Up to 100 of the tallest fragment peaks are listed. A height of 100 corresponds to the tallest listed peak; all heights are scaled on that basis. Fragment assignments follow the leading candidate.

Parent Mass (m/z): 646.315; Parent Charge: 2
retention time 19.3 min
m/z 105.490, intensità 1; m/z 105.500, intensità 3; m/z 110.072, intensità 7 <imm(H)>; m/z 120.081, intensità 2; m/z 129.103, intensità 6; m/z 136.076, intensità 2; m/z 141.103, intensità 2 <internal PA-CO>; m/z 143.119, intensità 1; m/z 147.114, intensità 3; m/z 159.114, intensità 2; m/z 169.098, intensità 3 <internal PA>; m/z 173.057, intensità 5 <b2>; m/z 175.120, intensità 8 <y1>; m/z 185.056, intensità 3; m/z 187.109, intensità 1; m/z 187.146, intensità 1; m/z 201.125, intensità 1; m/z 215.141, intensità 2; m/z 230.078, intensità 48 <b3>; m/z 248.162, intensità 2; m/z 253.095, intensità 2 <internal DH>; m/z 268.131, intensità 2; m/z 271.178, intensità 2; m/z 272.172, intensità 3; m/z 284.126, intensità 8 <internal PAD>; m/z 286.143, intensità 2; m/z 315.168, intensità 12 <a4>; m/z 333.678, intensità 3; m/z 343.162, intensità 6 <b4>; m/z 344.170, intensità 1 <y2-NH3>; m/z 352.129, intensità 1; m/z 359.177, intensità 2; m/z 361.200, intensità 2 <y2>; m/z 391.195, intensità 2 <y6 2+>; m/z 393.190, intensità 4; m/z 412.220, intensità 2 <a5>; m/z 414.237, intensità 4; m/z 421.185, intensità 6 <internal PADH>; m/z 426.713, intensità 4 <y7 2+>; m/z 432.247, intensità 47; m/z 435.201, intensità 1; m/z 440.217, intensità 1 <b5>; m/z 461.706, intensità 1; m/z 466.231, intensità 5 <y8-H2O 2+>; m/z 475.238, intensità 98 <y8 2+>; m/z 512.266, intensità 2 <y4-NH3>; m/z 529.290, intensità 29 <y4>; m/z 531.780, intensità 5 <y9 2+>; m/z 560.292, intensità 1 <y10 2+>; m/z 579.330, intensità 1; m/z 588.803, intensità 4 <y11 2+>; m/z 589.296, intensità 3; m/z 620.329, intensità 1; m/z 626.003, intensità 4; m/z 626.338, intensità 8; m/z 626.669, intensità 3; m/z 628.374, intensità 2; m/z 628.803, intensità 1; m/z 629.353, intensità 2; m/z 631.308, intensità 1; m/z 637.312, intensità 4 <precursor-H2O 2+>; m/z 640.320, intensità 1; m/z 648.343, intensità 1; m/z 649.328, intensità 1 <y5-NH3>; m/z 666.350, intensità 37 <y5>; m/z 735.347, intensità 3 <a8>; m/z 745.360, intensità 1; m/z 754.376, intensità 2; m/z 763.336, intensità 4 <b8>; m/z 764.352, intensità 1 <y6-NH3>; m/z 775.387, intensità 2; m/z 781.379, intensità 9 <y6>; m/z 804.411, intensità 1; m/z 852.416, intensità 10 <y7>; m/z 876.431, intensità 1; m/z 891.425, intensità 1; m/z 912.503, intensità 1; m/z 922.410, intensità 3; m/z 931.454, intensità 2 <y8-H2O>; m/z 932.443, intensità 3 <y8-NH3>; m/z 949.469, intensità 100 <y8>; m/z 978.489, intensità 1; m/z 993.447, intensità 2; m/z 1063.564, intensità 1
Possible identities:
- DGGLPADHPAWR (prob. 99%)
Modified residues: none; Bonds covered: 10 of 11; Stretches of unproven order: P9-A10

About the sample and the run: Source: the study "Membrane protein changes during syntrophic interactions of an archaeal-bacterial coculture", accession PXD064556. Organisms in this study: Nitratidesulfovibrio vulgaris str. Hildenborough and Methanococcus maripaludis S2. The sample: material: whole cells; medium: CCMA medium, anaerobic, 37 °C; time: stationary phase. Protease: trypsin. Instrument: Orbitrap Exploris 480 (fragmentation by HCD).